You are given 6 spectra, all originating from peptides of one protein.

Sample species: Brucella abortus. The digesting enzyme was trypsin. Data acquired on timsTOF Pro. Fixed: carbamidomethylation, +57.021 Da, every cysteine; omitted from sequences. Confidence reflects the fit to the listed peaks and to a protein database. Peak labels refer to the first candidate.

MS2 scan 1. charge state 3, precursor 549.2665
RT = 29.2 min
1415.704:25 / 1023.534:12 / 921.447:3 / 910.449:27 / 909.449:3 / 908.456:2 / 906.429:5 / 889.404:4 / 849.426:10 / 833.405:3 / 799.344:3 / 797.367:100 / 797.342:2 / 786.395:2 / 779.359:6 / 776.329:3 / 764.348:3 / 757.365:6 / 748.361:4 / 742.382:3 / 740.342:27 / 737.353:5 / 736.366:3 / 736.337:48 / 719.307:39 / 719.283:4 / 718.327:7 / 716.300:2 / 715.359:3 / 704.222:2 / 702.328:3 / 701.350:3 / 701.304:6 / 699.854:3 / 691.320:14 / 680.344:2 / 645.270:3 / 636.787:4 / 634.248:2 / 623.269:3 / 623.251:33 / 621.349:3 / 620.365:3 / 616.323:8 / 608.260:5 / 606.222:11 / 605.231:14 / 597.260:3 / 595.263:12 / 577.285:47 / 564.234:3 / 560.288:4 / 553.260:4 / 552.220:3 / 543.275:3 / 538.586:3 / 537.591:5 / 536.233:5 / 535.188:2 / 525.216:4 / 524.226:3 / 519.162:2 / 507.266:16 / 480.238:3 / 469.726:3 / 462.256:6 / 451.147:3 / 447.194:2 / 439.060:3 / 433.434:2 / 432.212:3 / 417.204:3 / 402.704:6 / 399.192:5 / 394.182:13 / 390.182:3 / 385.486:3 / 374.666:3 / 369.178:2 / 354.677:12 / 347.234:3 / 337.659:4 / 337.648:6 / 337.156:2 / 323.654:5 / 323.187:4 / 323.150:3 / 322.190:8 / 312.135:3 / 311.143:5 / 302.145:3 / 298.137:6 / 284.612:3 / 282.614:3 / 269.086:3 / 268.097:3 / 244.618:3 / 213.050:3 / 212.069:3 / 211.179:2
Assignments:
y7: 797.37
b7: 736.34
y5: 577.29
b7-NH3: 719.31
b6: 623.25
y8: 910.45
y6: 740.34
b6-H2O: 605.23
internal-GQHA: 394.18
y9: 1023.53
a6: 595.26
b6-NH3: 606.22
b8: 849.43
internal-HAL: 322.19
y11²⁺: 616.32
b7-H2O: 718.33
y4: 462.26
y7-H2O: 779.36
y14-NH3²⁺: 757.37
b9: 906.43
y7²⁺: 399.19
b9-NH3: 889.40
y3: 347.23
internal-GYDD: 451.15
y13-H2O²⁺: 699.85
b2-NH3: 213.05
y7-H2O²⁺: 390.18
b5-NH3²⁺: 268.10
b2-H2O: 212.07
b5: 552.22
b6²⁺: 312.14
b3-H2O: 269.09
b5-NH3: 535.19
y12²⁺: 680.34
Best match: DNGQHALIGYDDLSK - firm

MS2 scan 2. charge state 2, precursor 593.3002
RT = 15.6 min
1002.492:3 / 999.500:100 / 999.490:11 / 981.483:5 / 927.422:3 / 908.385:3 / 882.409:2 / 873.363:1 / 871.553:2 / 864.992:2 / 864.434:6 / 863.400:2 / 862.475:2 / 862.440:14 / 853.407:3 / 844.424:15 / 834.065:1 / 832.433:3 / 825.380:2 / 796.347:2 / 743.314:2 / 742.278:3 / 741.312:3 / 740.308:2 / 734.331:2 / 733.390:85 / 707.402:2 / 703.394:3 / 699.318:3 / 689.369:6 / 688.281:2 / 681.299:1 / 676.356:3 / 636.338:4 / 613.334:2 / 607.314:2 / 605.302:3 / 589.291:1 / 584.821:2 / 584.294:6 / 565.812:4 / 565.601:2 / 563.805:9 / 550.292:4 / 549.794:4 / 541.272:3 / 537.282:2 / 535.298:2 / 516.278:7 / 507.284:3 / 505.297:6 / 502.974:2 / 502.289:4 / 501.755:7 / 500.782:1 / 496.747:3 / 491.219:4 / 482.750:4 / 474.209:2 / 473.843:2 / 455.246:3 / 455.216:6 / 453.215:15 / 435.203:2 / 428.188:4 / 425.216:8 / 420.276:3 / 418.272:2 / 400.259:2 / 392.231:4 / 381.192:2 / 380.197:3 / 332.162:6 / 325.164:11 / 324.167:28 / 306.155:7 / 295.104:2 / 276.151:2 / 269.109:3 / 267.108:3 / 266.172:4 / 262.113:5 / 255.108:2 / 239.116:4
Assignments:
y7: 733.39
b3: 324.17
b4: 453.22
y8-H2O: 844.42
y8: 862.44
y9: 999.49
a4: 425.22
b3-H2O: 306.16
y5: 505.30
p-H2O²⁺: 584.29
y9-H2O: 981.48
y6: 636.34
y10²⁺ isotope: 550.29
y10²⁺: 549.79
internal-HE-CO: 239.12
y10-NH3²⁺: 541.27
b9-H2O: 908.39
internal-HE: 267.11
b8²⁺: 435.20
y4-H2O: 400.26
y4: 418.27
b6: 681.30
Best match: SVHEPMSTGLK - firm

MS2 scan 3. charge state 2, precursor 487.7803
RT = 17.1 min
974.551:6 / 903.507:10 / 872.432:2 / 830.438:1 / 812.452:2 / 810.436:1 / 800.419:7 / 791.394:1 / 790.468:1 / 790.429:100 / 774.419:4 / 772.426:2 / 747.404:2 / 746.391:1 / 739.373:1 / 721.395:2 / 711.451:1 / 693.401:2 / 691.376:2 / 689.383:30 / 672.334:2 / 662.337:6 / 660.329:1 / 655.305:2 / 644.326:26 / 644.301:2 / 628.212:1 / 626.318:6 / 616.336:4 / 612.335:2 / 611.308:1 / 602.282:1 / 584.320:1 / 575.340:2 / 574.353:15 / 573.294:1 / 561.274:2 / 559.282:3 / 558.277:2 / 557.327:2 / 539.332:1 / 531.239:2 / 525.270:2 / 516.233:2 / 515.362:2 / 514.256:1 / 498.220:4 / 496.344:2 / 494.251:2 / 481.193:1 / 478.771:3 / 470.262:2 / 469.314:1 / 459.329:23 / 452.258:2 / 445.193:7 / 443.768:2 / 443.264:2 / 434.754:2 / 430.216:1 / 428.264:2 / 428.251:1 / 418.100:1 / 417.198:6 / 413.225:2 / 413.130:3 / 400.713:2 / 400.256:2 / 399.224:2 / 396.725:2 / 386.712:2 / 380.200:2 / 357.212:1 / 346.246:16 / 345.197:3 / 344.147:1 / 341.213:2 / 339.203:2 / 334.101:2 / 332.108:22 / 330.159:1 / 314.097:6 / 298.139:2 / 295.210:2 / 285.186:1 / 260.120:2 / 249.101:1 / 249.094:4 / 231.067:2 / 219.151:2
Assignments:
y7: 790.43
y6: 689.38
y4: 459.33
internal-TDD: 332.11
y3: 346.25
y5: 574.35
y8: 903.51
internal-LTDD: 445.19
p: 974.55
internal-TDD-H2O: 314.10
b5-H2O: 498.22
y6²⁺: 345.20
p-H2O²⁺: 478.77
y8²⁺: 452.26
y7-H2O: 772.43
y7-H2O²⁺: 386.71
y8-H2O²⁺ isotope: 443.77
y8-H2O²⁺: 443.26
b5: 516.23
y5-NH3: 557.33
b6-H2O: 611.31
internal-DDL: 344.15
internal-DLK: 357.21
internal-DLKA: 428.25
b8-H2O: 810.44
Best match: ALTDDLKAK - firm

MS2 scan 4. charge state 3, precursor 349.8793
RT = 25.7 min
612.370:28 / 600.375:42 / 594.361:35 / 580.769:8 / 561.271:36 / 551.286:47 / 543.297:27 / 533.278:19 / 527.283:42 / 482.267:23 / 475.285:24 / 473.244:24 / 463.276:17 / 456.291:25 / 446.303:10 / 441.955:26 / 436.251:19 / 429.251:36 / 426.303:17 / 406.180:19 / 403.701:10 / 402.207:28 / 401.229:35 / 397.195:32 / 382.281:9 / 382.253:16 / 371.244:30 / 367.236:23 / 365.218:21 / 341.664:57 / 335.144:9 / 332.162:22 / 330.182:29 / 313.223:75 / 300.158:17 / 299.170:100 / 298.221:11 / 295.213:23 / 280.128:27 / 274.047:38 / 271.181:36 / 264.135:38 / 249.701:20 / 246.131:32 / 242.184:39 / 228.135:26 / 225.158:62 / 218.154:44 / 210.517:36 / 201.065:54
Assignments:
b3: 313.22
b2-NH3: 225.16
y5: 551.29
y2: 218.15
b2: 242.18
b6-H2O: 594.36
b6: 612.37
b3-H2O: 295.21
b4-NH3: 367.24
y3: 365.22
y4: 436.25
y5-H2O: 533.28
Best match: LKAAIDAFAK - firm

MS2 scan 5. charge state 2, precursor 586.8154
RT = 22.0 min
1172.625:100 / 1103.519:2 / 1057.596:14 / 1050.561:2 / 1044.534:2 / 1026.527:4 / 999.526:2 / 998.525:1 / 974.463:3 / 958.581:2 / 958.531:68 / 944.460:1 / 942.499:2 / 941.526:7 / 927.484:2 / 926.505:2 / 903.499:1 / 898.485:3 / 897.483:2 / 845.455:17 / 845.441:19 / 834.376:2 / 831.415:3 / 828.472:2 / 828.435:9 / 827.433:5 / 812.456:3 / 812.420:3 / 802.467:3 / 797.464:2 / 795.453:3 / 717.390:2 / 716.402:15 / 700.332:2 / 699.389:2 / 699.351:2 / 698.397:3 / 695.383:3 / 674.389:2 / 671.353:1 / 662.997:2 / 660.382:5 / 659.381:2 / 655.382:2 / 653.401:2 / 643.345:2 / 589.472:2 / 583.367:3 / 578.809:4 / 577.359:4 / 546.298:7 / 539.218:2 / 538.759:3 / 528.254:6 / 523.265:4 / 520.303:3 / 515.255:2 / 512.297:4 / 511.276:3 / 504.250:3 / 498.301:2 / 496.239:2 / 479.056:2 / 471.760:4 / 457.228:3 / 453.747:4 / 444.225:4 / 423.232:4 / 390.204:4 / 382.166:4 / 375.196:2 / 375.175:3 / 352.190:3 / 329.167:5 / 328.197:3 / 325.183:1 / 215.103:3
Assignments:
p: 1172.63
y8: 958.53
y7: 845.44
y6: 716.40
y9: 1057.60
y4: 546.30
y7-H2O: 827.43
y3: 390.20
b9: 1026.53
y7²⁺: 423.23
y6-H2O: 698.40
y9-H2O²⁺: 520.30
b4: 457.23
b2: 215.10
b8: 897.48
y6-NH3: 699.39
y5: 659.38
b5-H2O: 496.24
a9: 998.53
Best match: DVLEGIRNEK - firm

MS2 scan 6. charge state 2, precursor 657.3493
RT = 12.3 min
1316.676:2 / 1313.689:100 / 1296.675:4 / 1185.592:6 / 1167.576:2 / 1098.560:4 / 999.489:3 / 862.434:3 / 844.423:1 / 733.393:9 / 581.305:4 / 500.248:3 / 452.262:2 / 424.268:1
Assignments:
p: 1313.69
y7: 733.39
y11: 1185.59
y10: 1098.56
b5: 581.31
y9: 999.49
y8: 862.43
y9²⁺: 500.25
b4: 452.26
b11: 1167.58
y8-H2O: 844.42
a4: 424.27
Best match: KSVHEPMSTGLK - firm

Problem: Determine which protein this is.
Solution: ATP synthase subunit alpha (atpA, Q57B86).

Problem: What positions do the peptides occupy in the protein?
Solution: KSVHEPMSTGLK (140-151), SVHEPMSTGLK (141-151), DNGQHALIGYDDLSK (259-273), DVLEGIRNEK (478-487), ALTDDLKAK (488-496), LKAAIDAFAK (497-506).

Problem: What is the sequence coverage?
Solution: 56 of 509 residues (11%).